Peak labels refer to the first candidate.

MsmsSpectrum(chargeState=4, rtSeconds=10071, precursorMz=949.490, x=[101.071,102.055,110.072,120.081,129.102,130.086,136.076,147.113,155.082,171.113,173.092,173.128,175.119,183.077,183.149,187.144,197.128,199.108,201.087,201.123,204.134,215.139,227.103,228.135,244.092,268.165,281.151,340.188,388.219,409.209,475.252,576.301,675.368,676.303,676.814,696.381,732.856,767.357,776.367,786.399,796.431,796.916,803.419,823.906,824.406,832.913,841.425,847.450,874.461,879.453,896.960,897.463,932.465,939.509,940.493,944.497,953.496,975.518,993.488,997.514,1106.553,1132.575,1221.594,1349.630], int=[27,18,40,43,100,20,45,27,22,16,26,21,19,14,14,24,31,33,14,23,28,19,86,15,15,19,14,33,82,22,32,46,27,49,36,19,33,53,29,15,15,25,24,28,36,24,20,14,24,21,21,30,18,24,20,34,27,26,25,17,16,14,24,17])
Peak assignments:
147.113	y1 +K
204.134	y2 +G
388.219	y4 +PS
475.252	y5 +S
576.301	y6 +T
675.368	y7 +V
803.419	y8 +Q
874.461	y9 +A
975.518	y10 +T
1106.553	y11 +M
1221.594	y12 +D
1349.630	y13 +Q
696.381	b7
939.509	b10 +VGS
676.303	b13++ +HC(cam)D
732.856	b14++ +L
776.367	b15++ +S
832.913	b16++ +L
896.960	b17++ +K
953.496	b18++ +I
940.493	b26+++
129.102	y1-H2O
130.086	y1-NH3
786.399	y8-NH3
767.357	b15-H2O++
823.906	b16-H2O++
824.406	b16-NH3++
944.497	b18-H2O++
155.082	internal TA-H2O
171.113	internal VA
173.092	internal TA
173.128	internal LS-CO
199.108	internal PE-CO
201.123	internal LS
227.103	internal PE
228.135	internal QV
244.092	internal QD
340.188	internal IPE
101.071	imm(Q)
102.055	imm(E)
110.072	imm(H)
897.463	b17++ 13C
Possible sequences:
* RAPSVANVGSHC(cam)DLSLKIPEISIQDMTAQVTSPSGK picked at isotope +1 - 0.90
Organism: Homo sapiens
Precursor neutral mass: 3793.931 Da (M+1 peak)
Order not shown by the fragments: R1-N7, V8-S10, H11-D13, P19-I23, P33-S34

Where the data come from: The material is from Homo sapiens. Experimental condition: material: peripheral blood mononuclear cells; treatment: inflammatory stimulation plus dexamethasone; extract: nuclear proteins; method: Q Exactive LC-MS/MS. Peptides were produced with trypsin as the protease. Fragmentation by HCD.